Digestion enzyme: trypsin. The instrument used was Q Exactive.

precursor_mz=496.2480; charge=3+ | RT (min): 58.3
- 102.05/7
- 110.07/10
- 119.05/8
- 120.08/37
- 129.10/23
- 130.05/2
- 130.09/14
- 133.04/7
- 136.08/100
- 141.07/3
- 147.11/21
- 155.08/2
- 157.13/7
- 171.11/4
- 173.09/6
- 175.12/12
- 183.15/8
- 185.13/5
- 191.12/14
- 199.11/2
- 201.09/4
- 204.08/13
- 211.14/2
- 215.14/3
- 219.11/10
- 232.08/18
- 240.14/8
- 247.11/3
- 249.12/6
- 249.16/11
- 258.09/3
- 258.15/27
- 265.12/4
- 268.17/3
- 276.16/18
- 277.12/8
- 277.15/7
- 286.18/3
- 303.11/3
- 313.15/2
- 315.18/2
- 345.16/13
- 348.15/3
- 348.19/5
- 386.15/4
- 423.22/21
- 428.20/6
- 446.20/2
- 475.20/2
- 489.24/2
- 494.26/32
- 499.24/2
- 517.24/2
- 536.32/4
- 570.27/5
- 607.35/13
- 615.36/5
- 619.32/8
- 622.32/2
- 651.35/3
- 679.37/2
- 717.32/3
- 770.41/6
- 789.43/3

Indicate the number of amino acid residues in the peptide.
A total of 13 residues.

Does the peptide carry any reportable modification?
Yes, it is modified: carbamidomethylation on C1.

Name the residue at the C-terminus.
K, lysine.

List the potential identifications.
1) C[Carbamidomethyl]ALTAAEYLAFEK, almost certain

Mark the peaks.
ion	m/z
imm F	120.08
y1-H2O	129.10
y1-NH3	130.09
a1	133.04
imm Y	136.08
y1	147.11
int. TA-H2O	155.08
int. AL-CO	157.13
int. TA	173.09
int. AL	185.13
int. AF-CO	191.12
int. AE	201.09
a2	204.08
int. LT	215.14
int. AF	219.11
b2	232.08
int. FE-CO	249.12
int. YL-CO	249.16
y2-H2O	258.15
int. ALT-H2O	268.17
y2	276.16
int. FE	277.12
int. YL	277.15
int. ALT	286.18
b3	345.16
int. AFE	348.15
int. YLA	348.19
y3	423.22
b4-H2O	428.20
b4	446.20
y4	494.26
b5-H2O	499.24
b5	517.24
b6-H2O	570.27
y5	607.35
y11-H2O(2+)	619.32
b7	717.32
y6	770.41

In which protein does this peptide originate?
V-type ATP synthase beta chain (atpB, A0A0B7GQB5, Treponema phagedenis), residues 228 to 240; it is shared, with other genes numbering 2.

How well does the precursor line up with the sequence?
The calculated value is m/z 496.2464, and the resulting error is +3.2 ppm.

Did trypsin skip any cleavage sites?
It has none.

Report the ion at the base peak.
m/z 136.08 = imm Y; the immonium ion of tyrosine.